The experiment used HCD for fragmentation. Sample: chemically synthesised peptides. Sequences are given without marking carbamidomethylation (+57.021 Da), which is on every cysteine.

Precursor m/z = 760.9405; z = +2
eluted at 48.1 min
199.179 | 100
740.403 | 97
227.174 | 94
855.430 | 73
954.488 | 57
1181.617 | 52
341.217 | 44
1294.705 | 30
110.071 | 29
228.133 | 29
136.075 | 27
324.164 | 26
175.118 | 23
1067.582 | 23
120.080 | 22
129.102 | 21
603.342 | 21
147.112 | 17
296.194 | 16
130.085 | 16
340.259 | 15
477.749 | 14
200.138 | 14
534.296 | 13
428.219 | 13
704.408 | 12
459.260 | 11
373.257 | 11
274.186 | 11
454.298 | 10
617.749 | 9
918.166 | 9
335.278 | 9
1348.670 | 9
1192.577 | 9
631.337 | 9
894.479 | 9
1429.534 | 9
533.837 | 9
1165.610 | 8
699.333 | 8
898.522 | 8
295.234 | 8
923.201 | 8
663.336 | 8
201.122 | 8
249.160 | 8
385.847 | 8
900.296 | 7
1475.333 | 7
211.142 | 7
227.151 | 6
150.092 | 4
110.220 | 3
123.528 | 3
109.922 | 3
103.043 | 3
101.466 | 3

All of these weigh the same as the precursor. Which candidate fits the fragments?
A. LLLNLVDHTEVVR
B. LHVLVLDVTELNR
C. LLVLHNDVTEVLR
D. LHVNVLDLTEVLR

A

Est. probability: 99%
Interpreted peaks: a_2 at 199.179, y_6 at 740.403, b_2 at 227.174, y_7 at 855.430, y_8 at 954.488, y_10 at 1181.617, int(LLN) at 341.217, y_11 at 1294.705, imm H at 110.071, int(LN) at 228.133, y_1 at 175.118, y_9 at 1067.582, y_5 at 603.342, b_3 at 340.259, y_8++ at 477.749, int(LN-CO) at 200.138, y_9++ at 534.296, y_7++ at 428.219, y_12++ at 704.408, y_3 at 373.257, y_2 at 274.186, b_4 at 454.298